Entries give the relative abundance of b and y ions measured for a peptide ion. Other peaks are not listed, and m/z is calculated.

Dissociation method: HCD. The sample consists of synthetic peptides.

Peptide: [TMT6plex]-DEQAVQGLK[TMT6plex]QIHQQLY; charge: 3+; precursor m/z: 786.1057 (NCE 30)
<pre>
967.547 154 = b13²⁺
957.484 38 = b7
903.517 462 = b12²⁺
900.462 77 = b6
834.988 885 = b11²⁺
778.446 1000 = b10²⁺
772.404 192 = b5
728.927 38 = y10²⁺
714.417 462 = b9²⁺
700.417 77 = y9²⁺
673.335 308 = b4
602.298 115 = b3
551.282 77 = y4
474.240 77 = b2
423.224 77 = y3
345.197 115 = b1
295.165 77 = y2
182.081 115 = y1
</pre>

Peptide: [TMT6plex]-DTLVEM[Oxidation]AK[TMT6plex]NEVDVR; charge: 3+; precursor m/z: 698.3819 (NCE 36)
<pre>
960.013 11 = b13²⁺
910.479 234 = b12²⁺
874.974 11 = y13²⁺
852.966 11 = b11²⁺
803.432 21 = b10²⁺
787.440 74 = b5
731.368 21 = y6
681.889 21 = b8²⁺
658.397 85 = b4
580.335 32 = y8²⁺
559.329 85 = b3
544.817 11 = y7²⁺
488.283 32 = y4
446.245 43 = b2
389.214 11 = y3
345.197 74 = b1
274.187 1000 = y2
175.119 138 = y1
</pre>

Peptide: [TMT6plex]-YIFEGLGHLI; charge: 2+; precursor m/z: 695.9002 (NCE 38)
<pre>
1146.615 20 = b8
1009.556 1000 = b7
952.534 330 = b6
839.450 440 = b5
782.429 190 = b4
653.386 130 = b3
630.353 40 = b9²⁺
609.372 20 = y6
573.811 240 = b8²⁺
506.318 180 = b2
439.266 30 = y4
393.234 150 = b1
382.245 70 = y3
245.186 40 = y2
</pre>

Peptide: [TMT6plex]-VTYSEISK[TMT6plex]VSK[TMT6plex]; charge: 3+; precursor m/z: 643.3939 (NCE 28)
<pre>
922.508 60 = b6
809.424 210 = b5
800.472 910 = y10²⁺
776.953 130 = b10²⁺
749.948 270 = y9²⁺
733.437 390 = b9²⁺
683.903 510 = b8²⁺
680.382 80 = b4
668.416 340 = y8²⁺
624.900 120 = y7²⁺
593.350 150 = b3
562.376 320 = y3
560.379 1000 = y6²⁺
503.837 500 = y5²⁺
463.308 420 = y2
460.321 180 = y4²⁺
430.286 250 = b2
376.276 250 = y1
329.239 980 = b1
</pre>

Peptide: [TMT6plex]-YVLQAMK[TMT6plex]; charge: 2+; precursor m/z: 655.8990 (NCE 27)
<pre>
935.522 210 = b6
918.564 430 = y6
819.496 750 = y5
804.482 340 = b5
733.445 460 = b4
706.412 610 = y4
605.386 530 = b3
578.353 540 = y3
507.316 320 = y2
492.302 570 = b2
393.234 860 = b1
376.276 1000 = y1
</pre>

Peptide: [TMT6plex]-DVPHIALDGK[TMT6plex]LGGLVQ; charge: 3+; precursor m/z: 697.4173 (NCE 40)
<pre>
1299.783 30 = y11
1228.746 20 = y10
1115.662 30 = y9
1000.635 40 = y8
943.614 10 = y7
866.512 30 = b13²⁺
862.498 10 = b6
791.461 30 = b5
752.948 20 = b10²⁺
678.377 300 = b4
545.808 40 = b8²⁺
541.318 370 = b3
488.295 20 = b7²⁺
444.266 790 = b2
431.753 200 = b6²⁺
396.234 180 = b5²⁺
345.197 200 = b1
339.692 1000 = b4²⁺
246.145 40 = y2
147.076 120 = y1
</pre>

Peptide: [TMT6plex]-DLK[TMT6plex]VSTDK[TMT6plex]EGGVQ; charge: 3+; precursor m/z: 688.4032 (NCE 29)
<pre>
1248.663 13 = y10
1217.714 13 = b7
1149.595 52 = y9
961.515 26 = y7
959.067 117 = b12²⁺
914.608 13 = b4
909.532 91 = b11²⁺
881.022 91 = b10²⁺
860.006 143 = y12²⁺
852.511 26 = b9²⁺
846.488 195 = y6
815.539 13 = b3
803.464 52 = y11²⁺
787.990 26 = b8²⁺
609.361 1000 = b7²⁺
551.847 91 = b6²⁺
501.323 169 = b5²⁺
457.807 377 = b4²⁺
408.273 273 = b3²⁺
360.188 26 = y4
345.197 416 = b1
246.145 52 = y2
147.076 403 = y1
</pre>

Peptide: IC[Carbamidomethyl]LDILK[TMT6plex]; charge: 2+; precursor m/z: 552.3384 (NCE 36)
<pre>
990.586 60 = y6
830.555 590 = y5
717.471 640 = y4
602.444 420 = y3
502.233 150 = b4
489.360 1000 = y2
387.206 20 = b3
376.276 730 = y1
274.122 630 = b2
</pre>

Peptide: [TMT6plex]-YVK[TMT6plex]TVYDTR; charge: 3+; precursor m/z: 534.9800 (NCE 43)
<pre>
754.373 10 = y6
664.387 130 = b7²⁺
606.873 20 = b6²⁺
525.342 70 = b5²⁺
492.302 60 = b2
475.807 100 = b4²⁺
425.284 50 = b3²⁺
393.234 100 = b1
276.167 1000 = y2
175.119 180 = y1
</pre>

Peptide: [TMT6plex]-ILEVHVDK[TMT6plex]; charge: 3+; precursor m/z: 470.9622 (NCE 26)
<pre>
920.577 30 = b6
821.508 40 = b5
727.430 60 = y4
684.449 800 = b4
590.371 850 = y3
585.381 650 = b3
534.816 20 = y7²⁺
518.305 110 = b7²⁺
491.303 890 = y2
460.792 220 = b6²⁺
456.338 40 = b2
413.753 510 = y5²⁺
411.258 1000 = b5²⁺
376.276 450 = y1
364.219 420 = y4²⁺
343.254 30 = b1
295.689 10 = y3²⁺
</pre>

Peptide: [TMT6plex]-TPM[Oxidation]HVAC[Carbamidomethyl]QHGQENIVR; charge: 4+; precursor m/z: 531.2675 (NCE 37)
<pre>
1311.622 33 = y11
1240.585 22 = y10
1080.554 89 = y9
952.496 289 = y8
868.396 11 = b13²⁺
815.437 1000 = y7
774.378 78 = y13²⁺
758.416 222 = y6
712.365 111 = b4
705.849 289 = y12²⁺
682.824 11 = b10²⁺
656.315 656 = y11²⁺
630.357 300 = y5
620.796 178 = y10²⁺
585.784 56 = b8²⁺
579.266 44 = b13³⁺
575.306 511 = b3
540.781 44 = y9²⁺
521.754 44 = b7²⁺
516.588 78 = y13³⁺
501.314 222 = y4
476.752 311 = y8²⁺
455.552 22 = b10³⁺
441.739 89 = b6²⁺
436.544 22 = b9³⁺
406.220 211 = b5²⁺
387.271 67 = y3
356.686 489 = b4²⁺
331.218 400 = b1
274.187 111 = y2
175.119 300 = y1
</pre>